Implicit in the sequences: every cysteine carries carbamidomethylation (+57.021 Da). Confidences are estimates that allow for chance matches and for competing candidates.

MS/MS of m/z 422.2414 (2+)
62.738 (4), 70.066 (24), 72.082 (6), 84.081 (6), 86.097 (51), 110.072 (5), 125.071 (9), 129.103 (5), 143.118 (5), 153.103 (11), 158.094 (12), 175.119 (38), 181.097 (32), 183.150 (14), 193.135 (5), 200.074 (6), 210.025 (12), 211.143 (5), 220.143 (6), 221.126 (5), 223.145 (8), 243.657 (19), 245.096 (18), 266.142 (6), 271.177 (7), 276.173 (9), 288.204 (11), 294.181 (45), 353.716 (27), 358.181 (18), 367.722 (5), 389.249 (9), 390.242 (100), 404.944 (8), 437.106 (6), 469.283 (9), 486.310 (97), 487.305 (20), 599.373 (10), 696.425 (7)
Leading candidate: M[Oxidation]PIPTLR
Assignment confidence: 99%
Modified residues: oxidation on M1
Calculated monoisotopic mass: 842.4684 Da
Source protein: Proline--tRNA ligase (proS, Q04MI4)
Protein positions: 6-12
Taxon: Streptococcus pneumoniae
Observed mass: 842.468 Da
Identified fragments:
62.738 4 unknown
70.066 24 imm P
72.082 6 unknown
84.081 6 unknown
86.097 51 imm L/I
110.072 5 unknown
125.071 9 unknown
129.103 5 unknown
143.118 5 unknown
153.103 11 unknown
158.094 12 y1-NH3
175.119 38 y1
181.097 32 b2-CH4SO
183.150 14 internal PI-CO
193.135 5 unknown
200.074 6 unknown
210.025 12 unknown
211.143 5 internal PI
220.143 6 unknown
221.126 5 unknown
223.145 8 unknown
243.657 19 y4(2+)
245.096 18 b2
266.142 6 unknown
271.177 7 y2-NH3
276.173 9 unknown
288.204 11 y2
294.181 45 b3-CH4SO
353.716 27 unknown
358.181 18 b3
367.722 5 unknown
389.249 9 y3
390.242 100 prec-CH4SO(2+)
404.944 8 unknown
437.106 6 unknown
469.283 9 y4-NH3
486.310 97 y4
487.305 20 unknown
599.373 10 unknown
696.425 7 unknown

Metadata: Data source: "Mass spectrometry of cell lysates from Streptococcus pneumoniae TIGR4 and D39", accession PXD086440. Species in the dataset: Streptococcus pneumoniae TIGR4 and Streptococcus pneumoniae D39. Filtered lysates separated on Superdex 75 SEC; fractions 4-5 concentrated (10 kDa cutoff), run on 12% SDS-PAGE, Coomassie-stained bands excised and trypsin-digested; LC-MS/MS on Q Exactive HF. Sample details: strain: D39; genotype: wild type; material: cell lysate; extract: size-exclusion fractions 4-5, >10 kDa, SDS-PAGE band. Protease used: trypsin. Source instrument: Q Exactive HF.